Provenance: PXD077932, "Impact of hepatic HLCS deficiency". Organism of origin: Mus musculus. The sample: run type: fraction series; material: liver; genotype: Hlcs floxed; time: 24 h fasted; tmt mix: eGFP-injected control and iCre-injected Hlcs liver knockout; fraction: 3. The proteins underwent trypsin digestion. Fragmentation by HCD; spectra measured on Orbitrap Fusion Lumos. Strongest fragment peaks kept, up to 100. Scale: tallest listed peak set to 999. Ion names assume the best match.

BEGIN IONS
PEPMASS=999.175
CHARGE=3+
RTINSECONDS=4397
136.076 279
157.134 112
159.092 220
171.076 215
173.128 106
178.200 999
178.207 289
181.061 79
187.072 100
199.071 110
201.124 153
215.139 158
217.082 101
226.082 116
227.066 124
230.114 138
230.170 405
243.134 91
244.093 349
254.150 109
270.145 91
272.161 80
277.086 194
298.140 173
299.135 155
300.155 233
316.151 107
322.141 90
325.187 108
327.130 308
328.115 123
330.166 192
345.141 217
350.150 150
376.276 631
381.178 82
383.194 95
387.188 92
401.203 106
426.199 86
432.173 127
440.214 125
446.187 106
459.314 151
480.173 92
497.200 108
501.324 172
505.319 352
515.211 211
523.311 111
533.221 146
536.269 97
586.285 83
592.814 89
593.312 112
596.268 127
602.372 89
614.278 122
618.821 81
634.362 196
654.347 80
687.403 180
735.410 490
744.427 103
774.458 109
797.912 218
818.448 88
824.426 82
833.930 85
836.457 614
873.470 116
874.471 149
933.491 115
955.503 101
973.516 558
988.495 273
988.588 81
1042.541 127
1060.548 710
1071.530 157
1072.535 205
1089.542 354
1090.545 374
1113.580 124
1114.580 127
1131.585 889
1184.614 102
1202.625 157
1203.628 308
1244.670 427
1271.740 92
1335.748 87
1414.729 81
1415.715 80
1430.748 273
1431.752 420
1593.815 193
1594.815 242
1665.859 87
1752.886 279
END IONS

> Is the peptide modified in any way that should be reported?
Yes. Modification entry: a TMT 6/10/11-plex tag on K25.

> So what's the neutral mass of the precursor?
M = (m/z − 1.00728) × 3 = 2994.503 Da.

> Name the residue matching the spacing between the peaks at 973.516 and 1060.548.
The step is 87.032; serine (S) has residue mass 87.032 and matches it.

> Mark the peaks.
376.276 -> y1 +K[TMT6plex], 505.319 -> y2 +E, 634.362 -> y3 +E, 735.410 -> y4 +T, 836.457 -> y5 +T, 973.516 -> y6 +H, 1060.548 -> y7 +S, 1131.585 -> y8 +A, 1244.670 -> y9 +I, 1430.748 -> y10 +W, 1593.815 -> y11 +Y, 432.173 -> b4, 533.221 -> b5 +T, 818.448 -> y5-H2O, 955.503 -> y6-H2O, 1042.541 -> y7-H2O, 1113.580 -> y8-H2O, 171.076 -> b2-H2O, 299.135 -> b3-H2O, 515.211 -> b5-H2O, 614.278 -> b6-H2O, 1071.530 -> b20-H2O^2, 254.150 -> int. ALS-H2O, 272.161 -> int. ALS, 298.140 -> int. DTV-H2O, 300.155 -> int. LDA, 316.151 -> int. DTV, 322.141 -> int. SAY, 327.130 -> int. TQD-H2O, 330.166 -> int. TLD, 345.141 -> int. TQD, 387.188 -> int. DALS, 401.203 -> int. TLDA, 446.187 -> int. TQDT, 136.076 -> immonium Y, 159.092 -> immonium W, 230.170 -> cleaved tag, 1114.580 -> y8-H2O M+1, 1431.752 -> y10 M+1, 1594.815 -> y11 M+1

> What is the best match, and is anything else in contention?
{"STQDTVVTLDALSAYWIASHTTEEK[TMT6plex]": "firm, 99%"}

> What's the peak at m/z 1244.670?
Ion: y9. m/z: 1244.670. Corresponds to the last 9 residues (IASHTTEEK), charge 1+.

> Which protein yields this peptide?
Complement C4-A (C4a, A0AAQ4VMX2), residues 1293 to 1317 (not unique: other genes encoding it, 4).

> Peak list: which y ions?
y1, y2, y3, y4, y5, y6, y7, y8, y9, y10 and y11.

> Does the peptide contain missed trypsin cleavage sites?
Missed cleavages: none.